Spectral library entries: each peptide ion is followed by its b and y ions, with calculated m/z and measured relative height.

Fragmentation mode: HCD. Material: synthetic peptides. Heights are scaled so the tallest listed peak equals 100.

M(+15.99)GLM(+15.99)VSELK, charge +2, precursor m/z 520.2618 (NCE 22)
{147.113, 40} [y1] {205.064, 29} [b2] {260.197, 81} [y2] {318.148, 58} [b3] {361.691, 3} [y6(2+)] {389.239, 13} [y3] {418.233, 21} [y7(2+)] {446.744, 2} [y8(2+)] {465.184, 26} [b4] {476.271, 66} [y4]
{564.252, 25} [b5] {575.340, 50} [y5] {651.284, 5} [b6] {722.375, 100} [y6] {780.327, 42} [b7] {835.459, 25} [y7] {892.481, 34} [y8] {893.411, 23} [b8]

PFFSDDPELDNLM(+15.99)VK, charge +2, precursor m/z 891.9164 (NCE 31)
{147.113, 6} [y1] {245.128, 100} [b2] {246.181, 7} [y2] {392.197, 24} [b3] {393.217, 13} [y3] {479.229, 8} [b4] {506.301, 8} [y4] {537.779, 7} [y9(2+)] {594.256, 18} [b5] {620.344, 16} [y5]
{709.283, 34} [b6] {735.371, 13} [y6] {769.856, 2} [y13(2+)] {848.455, 10} [y7] {935.378, 5} [b8] {977.497, 5} [y8] {1048.462, 2} [b9] {1074.550, 69} [y9] {1163.489, 4} [b10] {1189.577, 14} [y10]
{1277.532, 4} [b11] {1304.604, 9} [y11] {1390.616, 2} [b12] {1391.636, 18} [y12] {1538.704, 14} [y13] {1685.773, 2} [y14]

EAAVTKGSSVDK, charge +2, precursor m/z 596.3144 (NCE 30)
{147.113, 32} [y1] {201.087, 29} [b2] {262.140, 13} [y2] {272.124, 52} [b3] {371.193, 10} [b4] {411.222, 9} [y8(2+)] {460.756, 18} [y9(2+)] {496.275, 52} [y10(2+)] {531.793, 13} [y11(2+)] {592.294, 42} [y6]
{720.389, 29} [y7] {821.436, 100} [y8] {920.505, 16} [y9] {991.542, 12} [y10]

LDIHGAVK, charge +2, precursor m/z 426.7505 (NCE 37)
{147.113, 73} [y1] {229.118, 34} [b2] {240.134, 1} [b4(2+)] {246.181, 26} [y2] {256.153, 57} [y5(2+)] {312.695, 12} [y6(2+)] {317.218, 17} [y3] {370.208, 8} [y7(2+)] {374.240, 100} [y4] {479.261, 8} [b4]
{511.299, 84} [y5] {536.283, 19} [b5] {607.320, 20} [b6] {624.383, 21} [y6] {706.388, 1} [b7] {739.410, 26} [y7]

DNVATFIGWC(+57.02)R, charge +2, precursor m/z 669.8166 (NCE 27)
{175.119, 5} [y1] {230.077, 100} [b2] {329.146, 55} [b3] {335.150, 11} [y2] {400.183, 16} [b4] {501.230, 8} [b5] {521.229, 12} [y3] {555.282, 2} [y9(2+)] {578.250, 74} [y4] {648.299, 4} [b6]
{691.334, 44} [y5] {761.383, 2} [b7] {838.403, 44} [y6] {939.451, 78} [y7] {1010.488, 82} [y8] {1109.556, 10} [y9]

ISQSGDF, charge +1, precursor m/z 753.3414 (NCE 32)
{166.086, 98} [y1] {201.123, 69} [b2] {281.113, 93} [y2] {329.182, 44} [b3] {338.135, 27} [y3] {416.214, 69} [b4] {425.167, 100} [y4] {553.225, 60} [y5] {588.262, 76} [b6] {640.257, 44} [y6]

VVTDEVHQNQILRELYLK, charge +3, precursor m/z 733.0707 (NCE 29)
{147.113, 14} [y1] {199.144, 34} [b2] {260.197, 8} [y2] {300.192, 4} [b3] {415.219, 2} [b4] {423.260, 4} [y3] {536.344, 2} [y4] {544.261, 4} [b5] {643.330, 1} [b6] {645.382, 2} [y10(2+)]
{709.412, 9} [y11(2+)] {766.913, 1} [b13(2+)] {777.941, 32} [y12(2+)] {780.389, 3} [b7] {821.488, 3} [y6] {827.475, 13} [y13(2+)] {831.434, 4} [b14(2+)] {887.976, 9} [b15(2+)] {891.997, 13} [y14(2+)] {934.572, 2} [y7]
{949.510, 18} [y15(2+)] {969.508, 9} [b16(2+)] {1000.034, 100} [y16(2+)] {1026.050, 4} [b17(2+)] {1047.656, 1} [y8] {1049.568, 11} [y17(2+)] {1289.758, 4} [y10] {1417.816, 2} [y11] {1554.875, 1} [y12]